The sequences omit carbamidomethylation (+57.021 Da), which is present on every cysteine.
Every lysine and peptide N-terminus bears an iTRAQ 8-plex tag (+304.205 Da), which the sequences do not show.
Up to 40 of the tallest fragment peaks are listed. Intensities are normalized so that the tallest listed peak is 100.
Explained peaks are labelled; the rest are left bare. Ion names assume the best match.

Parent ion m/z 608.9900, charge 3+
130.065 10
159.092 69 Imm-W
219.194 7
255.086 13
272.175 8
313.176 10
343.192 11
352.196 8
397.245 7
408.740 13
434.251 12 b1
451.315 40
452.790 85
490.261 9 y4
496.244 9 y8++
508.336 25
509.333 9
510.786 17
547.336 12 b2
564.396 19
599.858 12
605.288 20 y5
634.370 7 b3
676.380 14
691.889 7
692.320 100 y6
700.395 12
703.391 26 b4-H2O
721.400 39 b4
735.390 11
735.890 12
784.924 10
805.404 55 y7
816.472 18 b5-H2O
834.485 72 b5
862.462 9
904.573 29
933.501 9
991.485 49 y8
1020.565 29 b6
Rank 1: EISSIWLSDEVSR
Est. probability: 0.99
Alternative assignments: none
PTMs: only the fixed ones; Formula: C73[13C]7H129N20[15N]O27; Error: -4.9 ppm; Share of listed intensity explained: 56%; Protein match: phosphoenolpyruvate carboxylase (ptpepc2, F1SXA2); Residues: 287-299; Taxon: Phaeodactylum tricornutum; Order taken from the database: E10-R13

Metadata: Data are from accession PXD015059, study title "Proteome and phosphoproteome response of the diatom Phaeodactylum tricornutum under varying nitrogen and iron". This sample is of Phaeodactylum tricornutum origin. Recorded for this sample: material: cells. Peptides were produced with trypsin as the protease. Acquisition was done on LTQ Orbitrap Velos.